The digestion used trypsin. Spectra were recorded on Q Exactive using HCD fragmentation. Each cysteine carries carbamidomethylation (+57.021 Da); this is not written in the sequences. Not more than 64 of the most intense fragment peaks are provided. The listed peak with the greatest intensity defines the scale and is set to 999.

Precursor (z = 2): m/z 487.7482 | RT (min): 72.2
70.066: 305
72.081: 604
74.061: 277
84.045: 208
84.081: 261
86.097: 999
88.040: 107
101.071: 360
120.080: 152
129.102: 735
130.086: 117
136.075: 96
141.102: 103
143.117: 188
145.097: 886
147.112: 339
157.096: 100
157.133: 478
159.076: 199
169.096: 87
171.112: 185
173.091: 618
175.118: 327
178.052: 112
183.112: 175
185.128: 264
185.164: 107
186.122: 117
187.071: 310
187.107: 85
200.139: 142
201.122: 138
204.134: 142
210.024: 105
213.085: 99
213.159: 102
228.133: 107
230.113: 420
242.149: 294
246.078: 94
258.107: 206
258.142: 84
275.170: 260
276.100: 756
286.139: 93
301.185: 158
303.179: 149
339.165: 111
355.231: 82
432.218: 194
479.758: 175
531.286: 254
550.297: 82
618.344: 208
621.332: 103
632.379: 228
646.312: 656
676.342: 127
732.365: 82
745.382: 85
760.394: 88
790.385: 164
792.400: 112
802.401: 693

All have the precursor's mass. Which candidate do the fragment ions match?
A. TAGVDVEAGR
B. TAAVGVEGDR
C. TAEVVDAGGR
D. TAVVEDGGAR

A = TAGVDVEAGR.

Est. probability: 0.99
Interpreted peaks: y1 175.118, y3 303.179, y4 432.218, y5 531.286, y6 646.312, y7 745.382, y8 802.401, b2 173.091, b3 230.113, a1 74.061, a2 145.097, int. AGV 228.133, int. EAG 258.107, immonium V 72.081, immonium E-H2O 84.045, immonium D 88.040